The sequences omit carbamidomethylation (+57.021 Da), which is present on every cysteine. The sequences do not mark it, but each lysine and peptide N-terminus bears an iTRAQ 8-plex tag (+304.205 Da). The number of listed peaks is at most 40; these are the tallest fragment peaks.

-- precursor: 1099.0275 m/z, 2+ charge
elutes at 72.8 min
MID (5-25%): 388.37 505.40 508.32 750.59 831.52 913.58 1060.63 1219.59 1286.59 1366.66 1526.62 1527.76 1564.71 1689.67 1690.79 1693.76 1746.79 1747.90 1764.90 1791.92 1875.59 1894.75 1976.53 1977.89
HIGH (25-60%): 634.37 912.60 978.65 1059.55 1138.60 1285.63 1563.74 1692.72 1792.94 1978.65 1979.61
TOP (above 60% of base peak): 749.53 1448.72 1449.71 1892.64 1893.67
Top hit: TVEDYFCFCYGK (0.99)
Mods: only the fixed ones
Chemical formula: C86[13C]14H145N21[15N]2O28S2
Error: -3.5 ppm
Cleavages seen: 11 of 11
Measured neutral mass: 2196.040 Da
Peak identities:
b2	505.40
y2	508.32
b3	634.37
b4	749.53
b4 M+1	750.59
y4	831.52
b5	912.60
b5 M+1	913.58
y5	978.65
b6	1059.55
b6 M+1	1060.63
y6	1138.60
b7	1219.59
y7	1285.63
y7 M+1	1286.59
b8	1366.66
y8	1448.72
y8 M+1	1449.71
b9	1526.62
b9 M+1	1527.76
y9	1563.74
y9 M+1	1564.71
b10	1689.67
b10 M+1	1690.79
y10	1692.72
y10 M+1	1693.76
b11	1746.79
b11 M+1	1747.90
y11	1791.92

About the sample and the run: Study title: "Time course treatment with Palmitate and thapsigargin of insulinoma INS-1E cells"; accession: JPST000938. Origin (species): Rattus rattus. Recorded for this sample: material: INS-1E insulinoma cells; strain: INS-1E. Proteolysis was carried out with trypsin. Measured on LTQ Orbitrap Velos (CID). The fragment scans are low resolution (about ±0.5 m/z).